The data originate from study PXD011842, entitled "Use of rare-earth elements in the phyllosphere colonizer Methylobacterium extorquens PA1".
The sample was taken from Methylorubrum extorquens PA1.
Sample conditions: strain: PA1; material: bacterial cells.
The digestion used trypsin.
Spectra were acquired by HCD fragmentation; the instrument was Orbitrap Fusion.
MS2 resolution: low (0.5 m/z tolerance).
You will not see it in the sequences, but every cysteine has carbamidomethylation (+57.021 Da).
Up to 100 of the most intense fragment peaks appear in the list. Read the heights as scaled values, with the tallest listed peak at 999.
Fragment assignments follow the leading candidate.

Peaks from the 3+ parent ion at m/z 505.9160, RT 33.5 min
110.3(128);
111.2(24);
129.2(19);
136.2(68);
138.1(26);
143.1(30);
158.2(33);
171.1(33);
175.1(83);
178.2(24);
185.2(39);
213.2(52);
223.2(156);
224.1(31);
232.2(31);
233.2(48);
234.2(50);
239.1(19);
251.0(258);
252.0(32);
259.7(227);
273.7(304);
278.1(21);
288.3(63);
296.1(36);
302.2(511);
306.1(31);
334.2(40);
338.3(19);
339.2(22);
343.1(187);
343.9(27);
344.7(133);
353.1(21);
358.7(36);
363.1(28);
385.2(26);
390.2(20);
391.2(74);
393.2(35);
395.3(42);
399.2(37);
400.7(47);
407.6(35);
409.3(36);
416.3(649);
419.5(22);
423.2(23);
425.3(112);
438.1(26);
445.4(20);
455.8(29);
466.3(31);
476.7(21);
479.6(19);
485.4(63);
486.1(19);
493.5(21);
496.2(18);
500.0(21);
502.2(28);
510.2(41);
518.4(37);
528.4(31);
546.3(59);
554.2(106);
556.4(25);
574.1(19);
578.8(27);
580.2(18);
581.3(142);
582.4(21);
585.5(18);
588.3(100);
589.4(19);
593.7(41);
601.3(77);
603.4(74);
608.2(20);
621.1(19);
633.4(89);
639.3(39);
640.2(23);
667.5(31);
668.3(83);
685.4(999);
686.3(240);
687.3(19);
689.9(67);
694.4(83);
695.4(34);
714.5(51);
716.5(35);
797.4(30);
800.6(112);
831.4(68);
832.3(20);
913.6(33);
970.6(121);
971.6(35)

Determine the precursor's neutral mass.
(m/z − 1.00728) × 3 = 1514.726 Da.

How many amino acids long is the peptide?
Peptide length = 13 residues.

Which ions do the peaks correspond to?
136.2 = immonium Y; 158.2 = y_1-17; 175.1 = y_1; 223.2 = a_2; 233.2 = b_2-18; 273.7 = b_5(2+); 302.2 = b_6(2+); 338.3 = y_2; 343.1 = y_5(2+); 409.3 = b_4; 416.3 = b_8(2+); 425.3 = y_3; 528.4 = b_5-18; 554.2 = y_9(2+); 588.3 = y_4; 589.4 = y_4 13C; 603.4 = b_6; 633.4 = y_11(2+); 668.3 = y_5-17; 685.4 = y_5; 686.3 = y_5 13C; 689.9 = y_12(2+); 716.5 = b_7; 800.6 = y_6; 831.4 = b_8; 832.3 = b_8 13C; 913.6 = y_7; 970.6 = y_8; 971.6 = y_8 13C

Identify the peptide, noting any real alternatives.
HLGTHGLDPYSYR
Conf.: 0.99

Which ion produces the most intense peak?
Peak at m/z 685.4, assigned y_5: the last 5 residues (PYSYR), charge 1+.

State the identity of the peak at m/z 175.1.
The peak at m/z 175.1 is y_1: the last residue (R), charge 1+.

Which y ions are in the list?
y1, y2, y3, y4, y5, y6, y7, y8, y9, y11 and y12.